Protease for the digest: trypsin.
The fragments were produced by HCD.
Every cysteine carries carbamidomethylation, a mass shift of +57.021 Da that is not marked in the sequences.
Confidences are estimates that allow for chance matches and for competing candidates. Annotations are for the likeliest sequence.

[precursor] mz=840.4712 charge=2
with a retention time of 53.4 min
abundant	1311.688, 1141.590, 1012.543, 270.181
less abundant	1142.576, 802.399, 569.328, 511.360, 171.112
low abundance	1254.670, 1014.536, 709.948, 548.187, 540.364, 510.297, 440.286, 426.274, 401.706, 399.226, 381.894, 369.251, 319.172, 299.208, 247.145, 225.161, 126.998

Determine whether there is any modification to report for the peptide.
Yes, record deamidation on Q7.

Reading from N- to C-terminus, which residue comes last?
Residue: arginine (R).

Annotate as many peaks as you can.
y10 at 1012.543 | y11 at 1141.590 | y13 at 1311.688 | b3 at 270.181 | y8 at 802.399 | b2 at 171.112 | b5 at 426.274 | y3 at 319.172 | y12 at 1254.670 | y8++ at 401.706 | VGLQ[+0.9840] internal at 399.226 | b4 at 369.251

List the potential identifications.
1) GLVVGLQ[+0.9840]PLPLSGEGSR	99%

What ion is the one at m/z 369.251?
The annotation at m/z 369.251 is b4, which stands for the first 4 residues (GLVV), charge 1+.

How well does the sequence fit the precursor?
We calculate m/z 840.4700, so the error is +1.5 ppm.

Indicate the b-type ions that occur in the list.
b2, b3, b4 and b5.